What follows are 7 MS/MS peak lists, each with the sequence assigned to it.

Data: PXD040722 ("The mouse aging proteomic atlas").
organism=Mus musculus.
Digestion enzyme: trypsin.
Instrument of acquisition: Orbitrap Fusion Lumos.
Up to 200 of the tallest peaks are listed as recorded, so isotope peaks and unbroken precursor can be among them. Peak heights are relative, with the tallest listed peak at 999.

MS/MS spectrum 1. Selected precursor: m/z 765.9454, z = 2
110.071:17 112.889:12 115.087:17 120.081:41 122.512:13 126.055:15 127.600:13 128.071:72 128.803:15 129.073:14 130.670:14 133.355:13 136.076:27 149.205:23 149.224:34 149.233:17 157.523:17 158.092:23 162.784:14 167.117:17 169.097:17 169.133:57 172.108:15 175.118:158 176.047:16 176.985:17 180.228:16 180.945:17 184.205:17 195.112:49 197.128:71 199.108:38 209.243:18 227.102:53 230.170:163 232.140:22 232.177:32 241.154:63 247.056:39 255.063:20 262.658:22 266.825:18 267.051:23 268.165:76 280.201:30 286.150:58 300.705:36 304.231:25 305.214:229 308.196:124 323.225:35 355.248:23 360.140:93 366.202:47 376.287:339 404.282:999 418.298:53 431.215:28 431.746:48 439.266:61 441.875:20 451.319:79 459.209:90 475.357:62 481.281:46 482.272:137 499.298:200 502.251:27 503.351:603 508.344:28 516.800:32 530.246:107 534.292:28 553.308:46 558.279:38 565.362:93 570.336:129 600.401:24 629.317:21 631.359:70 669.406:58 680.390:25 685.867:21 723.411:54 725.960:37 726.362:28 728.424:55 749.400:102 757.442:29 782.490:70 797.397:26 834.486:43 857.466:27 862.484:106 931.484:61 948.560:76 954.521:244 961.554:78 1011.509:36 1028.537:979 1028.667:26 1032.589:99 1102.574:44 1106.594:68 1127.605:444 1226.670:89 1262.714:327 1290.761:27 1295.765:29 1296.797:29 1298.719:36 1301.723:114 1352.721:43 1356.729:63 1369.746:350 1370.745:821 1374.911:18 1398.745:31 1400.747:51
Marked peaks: 175.118 -> y1 +R; 232.140 -> y2 +G; 499.298 -> y5 +PVA; 570.336 -> y6 +A; 669.406 -> y7 +V; 782.490 -> y8 +L; 931.484 -> y9 +C[+45.9877]; 1028.537 -> y10 +P; 1127.605 -> y11 +V; 404.282 -> b1 +[+304.2071]-V; 503.351 -> b2 +V; 600.401 -> b3 +P; 749.400 -> b4 +C[+45.9877]; 862.484 -> b5 +L; 961.554 -> b6 +V; 1032.589 -> b7 +A; 158.092 -> y1-NH3; 286.150 -> y3-NH3; 482.272 -> y5-NH3; 553.308 -> y6-NH3; 1011.509 -> y10-NH3; 376.287 -> a1; 475.357 -> a2; 834.486 -> a5; 169.097 -> int. AP; 169.133 -> int. VP-CO; 197.128 -> int. VP; 247.056 -> int. PC[+45.9877]; 268.165 -> int. VAP; 360.140 -> int. PC[+45.9877]L; 459.209 -> int. VPC[+45.9877]L; 530.246 -> int. PC[+45.9877]LVA; 305.214 -> intact tag
Proposed peptides:
1. [+304.2071]-VVPC[+45.9877]LVAPVAGR | 90%
Protein: Filamin-B (Flnb, Q80X90)

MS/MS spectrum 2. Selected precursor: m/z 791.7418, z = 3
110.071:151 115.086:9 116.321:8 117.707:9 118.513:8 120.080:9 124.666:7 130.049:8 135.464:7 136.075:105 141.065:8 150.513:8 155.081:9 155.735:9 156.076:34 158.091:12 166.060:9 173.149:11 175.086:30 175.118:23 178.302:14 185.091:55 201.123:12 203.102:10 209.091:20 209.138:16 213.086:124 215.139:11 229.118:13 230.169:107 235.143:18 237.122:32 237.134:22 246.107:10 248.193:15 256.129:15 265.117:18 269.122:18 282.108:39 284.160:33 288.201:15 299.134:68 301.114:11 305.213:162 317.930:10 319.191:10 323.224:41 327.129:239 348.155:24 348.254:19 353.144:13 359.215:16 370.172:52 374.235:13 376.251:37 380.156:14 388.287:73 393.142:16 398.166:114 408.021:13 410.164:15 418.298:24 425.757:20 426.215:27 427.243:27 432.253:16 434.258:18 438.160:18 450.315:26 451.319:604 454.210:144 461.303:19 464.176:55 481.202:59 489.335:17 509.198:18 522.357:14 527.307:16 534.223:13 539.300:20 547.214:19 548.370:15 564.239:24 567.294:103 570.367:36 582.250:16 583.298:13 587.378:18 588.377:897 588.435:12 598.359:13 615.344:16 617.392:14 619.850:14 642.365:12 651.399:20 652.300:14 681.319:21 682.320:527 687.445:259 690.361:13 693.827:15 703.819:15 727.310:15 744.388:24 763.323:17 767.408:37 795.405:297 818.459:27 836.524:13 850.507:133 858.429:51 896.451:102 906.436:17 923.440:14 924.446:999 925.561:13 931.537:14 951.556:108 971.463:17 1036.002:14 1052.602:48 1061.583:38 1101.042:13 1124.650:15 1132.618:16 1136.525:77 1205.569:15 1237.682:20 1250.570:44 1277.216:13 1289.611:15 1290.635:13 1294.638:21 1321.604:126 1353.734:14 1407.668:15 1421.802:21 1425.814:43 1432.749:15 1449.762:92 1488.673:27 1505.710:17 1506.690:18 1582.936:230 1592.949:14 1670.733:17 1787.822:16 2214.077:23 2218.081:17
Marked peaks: 451.319 -> y1 +K[+304.2071]; 588.377 -> y2 +H; 687.445 -> y3 +V; 850.507 -> y4 +Y; 425.757 -> y4^2+; 951.556 -> y5 +T; 1052.602 -> y6 +T; 1237.682 -> y8 +NA; 1449.762 -> y10 +PD; 454.210 -> b1 +[+304.2071]-C[+45.9877]; 567.294 -> b2 +I; 682.320 -> b3 +D; 795.405 -> b4 +L; 924.446 -> b5 +E; 1136.525 -> b7 +PD; 1250.570 -> b8 +N; 1321.604 -> b9 +A; 570.367 -> y2-H2O; 906.436 -> b5-H2O; 426.215 -> a1; 539.300 -> a2; 767.408 -> a4; 896.451 -> a5; 185.091 -> int. PD-CO; 201.123 -> int. ID-CO; 203.102 -> int. TT; 209.138 -> int. VH-CO; 213.086 -> int. PD; 229.118 -> int. ID; 237.122 -> int. TY-CO; 237.134 -> int. VH; 265.117 -> int. TY; 301.114 -> int. DNA; 327.129 -> int. PDN; 398.166 -> int. PDNA; 110.071 -> Imm-H; 136.075 -> Imm-Y; 305.213 -> intact tag
Proposed peptides:
1. [+304.2071]-C[+45.9877]IDLEPDNATTYVHK[+304.2071] | 90%

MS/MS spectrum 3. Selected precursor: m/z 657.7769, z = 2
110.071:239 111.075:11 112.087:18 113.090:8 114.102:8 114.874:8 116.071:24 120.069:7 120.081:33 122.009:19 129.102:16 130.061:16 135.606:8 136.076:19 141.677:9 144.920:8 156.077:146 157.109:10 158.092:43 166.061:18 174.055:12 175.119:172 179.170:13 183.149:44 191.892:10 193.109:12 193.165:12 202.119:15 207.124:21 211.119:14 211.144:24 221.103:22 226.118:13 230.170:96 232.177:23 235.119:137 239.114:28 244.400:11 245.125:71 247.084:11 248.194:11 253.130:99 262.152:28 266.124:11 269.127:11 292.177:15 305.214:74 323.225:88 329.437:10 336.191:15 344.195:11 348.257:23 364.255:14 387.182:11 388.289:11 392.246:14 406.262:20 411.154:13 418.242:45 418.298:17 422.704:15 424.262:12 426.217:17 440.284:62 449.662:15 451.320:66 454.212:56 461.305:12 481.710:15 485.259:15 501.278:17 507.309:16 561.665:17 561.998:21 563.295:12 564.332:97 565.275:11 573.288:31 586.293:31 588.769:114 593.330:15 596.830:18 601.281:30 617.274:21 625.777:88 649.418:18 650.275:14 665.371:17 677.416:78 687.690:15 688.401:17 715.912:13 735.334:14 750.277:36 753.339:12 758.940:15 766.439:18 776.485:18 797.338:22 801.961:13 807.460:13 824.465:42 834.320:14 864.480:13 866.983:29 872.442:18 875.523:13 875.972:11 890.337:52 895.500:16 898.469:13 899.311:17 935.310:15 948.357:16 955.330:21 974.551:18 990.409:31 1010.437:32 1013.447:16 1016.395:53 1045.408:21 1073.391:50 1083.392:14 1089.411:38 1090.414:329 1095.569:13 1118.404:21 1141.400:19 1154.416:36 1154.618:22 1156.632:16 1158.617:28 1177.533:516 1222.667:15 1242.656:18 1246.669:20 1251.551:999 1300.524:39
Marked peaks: 175.119 -> y1 +R; 262.152 -> y2 +S; 418.242 -> y4 +GV; 565.275 -> y5 +M[+15.9949]; 454.212 -> b1 +[+304.2071]-C[+45.9877]; 601.281 -> b2 +F; 750.277 -> b3 +C[+45.9877]; 157.109 -> y1-H2O; 158.092 -> y1-NH3; 245.125 -> y2-NH3; 344.195 -> y3-NH3; 501.278 -> y5-CH4SO; 650.275 -> y6-CH4SO; 890.337 -> b5-CH4SO; 426.217 -> a1; 573.288 -> a2; 625.777 -> p-CH4SO^2+; 112.087 -> Imm-R-NH3; 120.081 -> Imm-F; 305.214 -> intact tag
Proposed peptides:
1. [+304.2071]-C[+45.9877]FC[+45.9877]M[+15.9949]GVSR | 90%
Protein: Basement membrane-specific heparan sulfate proteoglycan core protein (Hspg2, Q05793)

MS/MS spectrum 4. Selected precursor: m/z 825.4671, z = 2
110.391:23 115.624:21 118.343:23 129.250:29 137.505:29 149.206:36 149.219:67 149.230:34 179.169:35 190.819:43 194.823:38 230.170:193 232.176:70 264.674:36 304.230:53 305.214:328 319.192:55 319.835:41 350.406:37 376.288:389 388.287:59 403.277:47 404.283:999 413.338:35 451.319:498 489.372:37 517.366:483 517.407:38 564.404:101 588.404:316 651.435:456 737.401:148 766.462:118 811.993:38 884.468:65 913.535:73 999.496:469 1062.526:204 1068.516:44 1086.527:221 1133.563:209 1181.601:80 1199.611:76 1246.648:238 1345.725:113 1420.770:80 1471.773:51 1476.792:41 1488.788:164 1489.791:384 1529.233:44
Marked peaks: 451.319 -> y1 +K[+304.2071]; 564.404 -> y2 +L; 651.435 -> y3 +S; 766.462 -> y4 +D; 913.535 -> y5 +F; 1062.526 -> y6 +C[+45.9877]; 1133.563 -> y7 +A; 1246.648 -> y8 +I; 404.283 -> b1 +[+304.2071]-V; 517.366 -> b2 +I; 588.404 -> b3 +A; 737.401 -> b4 +C[+45.9877]; 884.468 -> b5 +F; 999.496 -> b6 +D; 1086.527 -> b7 +S; 1199.611 -> b8 +L; 1068.516 -> b7-H2O; 1181.601 -> b8-H2O; 376.288 -> a1; 489.372 -> a2; 305.214 -> intact tag
Proposed peptides:
1. [+304.2071]-VIAC[+45.9877]FDSLK[+304.2071] | 90%

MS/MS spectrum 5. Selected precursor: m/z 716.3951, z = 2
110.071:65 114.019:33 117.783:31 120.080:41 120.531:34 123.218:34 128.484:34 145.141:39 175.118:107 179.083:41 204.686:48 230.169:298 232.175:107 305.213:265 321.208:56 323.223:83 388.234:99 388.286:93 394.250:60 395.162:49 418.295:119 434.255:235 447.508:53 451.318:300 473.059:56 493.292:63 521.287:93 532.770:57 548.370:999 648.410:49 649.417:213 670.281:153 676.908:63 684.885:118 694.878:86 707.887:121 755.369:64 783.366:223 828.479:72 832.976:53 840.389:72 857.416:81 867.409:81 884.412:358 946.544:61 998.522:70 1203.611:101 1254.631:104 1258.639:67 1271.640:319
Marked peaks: 451.318 -> y1 +K[+304.2071]; 548.370 -> y2 +P; 649.417 -> y3 +T; 998.522 -> y6 +SC[+45.9877]L; 434.255 -> b1 +[+304.2071]-E; 521.287 -> b2 +S; 670.281 -> b3 +C[+45.9877]; 783.366 -> b4 +L; 884.412 -> b5 +T; 493.292 -> a2; 755.369 -> a4; 305.213 -> intact tag
Proposed peptides:
1. [+304.2071]-ESC[+45.9877]LTPK[+304.2071] | 90%
Protein: Albumin (Alb, P07724)

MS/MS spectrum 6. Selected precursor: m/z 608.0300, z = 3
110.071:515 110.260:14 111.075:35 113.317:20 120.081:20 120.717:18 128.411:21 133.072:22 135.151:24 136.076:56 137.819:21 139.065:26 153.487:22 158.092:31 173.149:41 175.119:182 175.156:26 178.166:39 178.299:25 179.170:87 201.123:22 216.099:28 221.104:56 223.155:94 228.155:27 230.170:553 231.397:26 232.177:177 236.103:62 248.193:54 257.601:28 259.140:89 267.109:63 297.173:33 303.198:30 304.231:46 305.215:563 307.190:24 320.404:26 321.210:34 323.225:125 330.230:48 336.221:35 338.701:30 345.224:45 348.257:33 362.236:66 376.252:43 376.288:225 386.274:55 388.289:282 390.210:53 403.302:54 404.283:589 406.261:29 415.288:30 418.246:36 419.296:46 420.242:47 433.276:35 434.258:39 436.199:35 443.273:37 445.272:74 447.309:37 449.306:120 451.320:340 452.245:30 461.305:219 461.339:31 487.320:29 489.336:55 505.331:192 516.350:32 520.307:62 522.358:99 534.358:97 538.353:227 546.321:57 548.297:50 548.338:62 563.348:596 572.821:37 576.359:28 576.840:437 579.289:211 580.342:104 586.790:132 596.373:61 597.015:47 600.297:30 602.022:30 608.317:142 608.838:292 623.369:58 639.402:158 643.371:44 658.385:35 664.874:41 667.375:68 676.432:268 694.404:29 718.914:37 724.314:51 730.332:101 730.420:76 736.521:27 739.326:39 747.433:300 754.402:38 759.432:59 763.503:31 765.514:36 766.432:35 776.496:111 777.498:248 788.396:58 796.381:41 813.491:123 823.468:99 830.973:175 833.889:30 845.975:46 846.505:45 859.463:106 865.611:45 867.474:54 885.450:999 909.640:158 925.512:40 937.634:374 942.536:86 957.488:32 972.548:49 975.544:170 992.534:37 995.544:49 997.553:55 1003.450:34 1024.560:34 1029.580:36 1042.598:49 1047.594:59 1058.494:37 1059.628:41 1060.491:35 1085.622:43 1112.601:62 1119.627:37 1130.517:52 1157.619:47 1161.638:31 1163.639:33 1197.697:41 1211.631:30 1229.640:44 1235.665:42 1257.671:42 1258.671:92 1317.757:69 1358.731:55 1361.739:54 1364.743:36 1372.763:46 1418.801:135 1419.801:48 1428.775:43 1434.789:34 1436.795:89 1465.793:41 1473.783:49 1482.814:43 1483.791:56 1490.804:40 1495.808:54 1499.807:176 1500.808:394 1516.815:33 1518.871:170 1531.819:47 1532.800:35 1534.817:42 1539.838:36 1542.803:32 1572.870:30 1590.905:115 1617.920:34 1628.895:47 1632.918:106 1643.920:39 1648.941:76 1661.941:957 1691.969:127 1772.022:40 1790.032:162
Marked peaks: 451.320 -> y1 +K[+304.2071]; 538.353 -> y2 +S; 639.402 -> y3 +T; 788.396 -> y4 +C[+45.9877]; 885.450 -> y5 +P; 1317.757 -> y6 +K[+304.2071]; 1418.801 -> y7 +T; 404.283 -> b1 +[+304.2071]-V; 505.331 -> b2 +T; 937.634 -> b3 +K[+304.2071]; 487.320 -> b2-H2O; 376.288 -> a1; 909.640 -> a3; 602.022 -> p-H2O^3+; 305.215 -> intact tag; 135.151 -> reporter; 1419.801 -> y7 isotope
Proposed peptides:
1. [+304.2071]-VTK[+304.2071]PC[+45.9877]TSK[+304.2071] | 90%
Protein: Midkine (Mdk, P12025)

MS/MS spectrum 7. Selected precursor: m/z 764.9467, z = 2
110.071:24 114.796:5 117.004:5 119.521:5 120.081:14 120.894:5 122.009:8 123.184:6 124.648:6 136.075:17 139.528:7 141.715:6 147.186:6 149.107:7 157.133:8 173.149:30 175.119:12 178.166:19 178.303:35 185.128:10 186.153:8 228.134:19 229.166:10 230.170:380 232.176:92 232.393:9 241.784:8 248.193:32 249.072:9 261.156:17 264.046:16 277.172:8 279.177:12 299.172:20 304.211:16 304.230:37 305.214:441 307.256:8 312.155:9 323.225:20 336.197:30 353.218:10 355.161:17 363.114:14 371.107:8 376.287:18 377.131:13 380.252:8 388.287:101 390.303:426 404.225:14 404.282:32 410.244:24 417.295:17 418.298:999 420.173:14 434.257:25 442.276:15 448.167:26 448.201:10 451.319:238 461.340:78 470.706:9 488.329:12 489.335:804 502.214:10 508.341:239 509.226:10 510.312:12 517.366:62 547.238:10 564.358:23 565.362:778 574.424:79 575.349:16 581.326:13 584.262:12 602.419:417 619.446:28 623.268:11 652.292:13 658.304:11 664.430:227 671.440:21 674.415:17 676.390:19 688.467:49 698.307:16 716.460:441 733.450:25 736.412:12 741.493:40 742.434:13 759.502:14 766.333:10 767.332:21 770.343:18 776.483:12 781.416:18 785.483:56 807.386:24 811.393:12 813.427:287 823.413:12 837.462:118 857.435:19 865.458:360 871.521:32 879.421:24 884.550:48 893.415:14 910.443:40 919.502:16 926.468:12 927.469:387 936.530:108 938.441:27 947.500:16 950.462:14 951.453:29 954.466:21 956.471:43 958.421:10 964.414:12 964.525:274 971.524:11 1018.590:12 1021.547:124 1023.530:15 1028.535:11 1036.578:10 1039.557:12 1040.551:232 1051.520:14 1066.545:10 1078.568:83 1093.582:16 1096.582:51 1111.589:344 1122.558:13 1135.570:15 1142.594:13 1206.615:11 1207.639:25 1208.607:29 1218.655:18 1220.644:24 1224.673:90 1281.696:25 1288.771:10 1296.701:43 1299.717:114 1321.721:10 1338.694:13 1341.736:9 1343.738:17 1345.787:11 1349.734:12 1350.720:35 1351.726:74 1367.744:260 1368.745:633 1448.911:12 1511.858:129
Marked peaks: 451.319 -> y1 +K[+304.2071]; 508.341 -> y2 +G; 565.362 -> y3 +G; 664.430 -> y4 +V; 813.427 -> y5 +C[+45.9877]; 927.469 -> y6 +N; 1040.551 -> y7 +L; 1111.589 -> y8 +A; 418.298 -> b1 +[+304.2071]-L; 489.335 -> b2 +A; 602.419 -> b3 +L; 716.460 -> b4 +N; 865.458 -> b5 +C[+45.9877]; 964.525 -> b6 +V; 1021.547 -> b7 +G; 1078.568 -> b8 +G; 910.443 -> y6-NH3; 1023.530 -> y7-NH3; 947.500 -> b6-NH3; 390.303 -> a1; 461.340 -> a2; 574.424 -> a3; 688.467 -> a4; 837.462 -> a5; 936.530 -> a6; 157.133 -> int. AL-CO; 185.128 -> int. AL; 228.134 -> int. LN; 249.072 -> int. C[+45.9877]V; 264.046 -> int. NC[+45.9877]; 299.172 -> int. ALN; 363.114 -> int. NC[+45.9877]V; 377.131 -> int. LNC[+45.9877]; 448.167 -> int. ALNC[+45.9877]; 305.214 -> intact tag
Proposed peptides:
1. [+304.2071]-LALNC[+45.9877]VGGK[+304.2071] | 90%
Protein: Enoyl-[acyl-carrier-protein] reductase, mitochondrial (Mecr, Q9DCS3)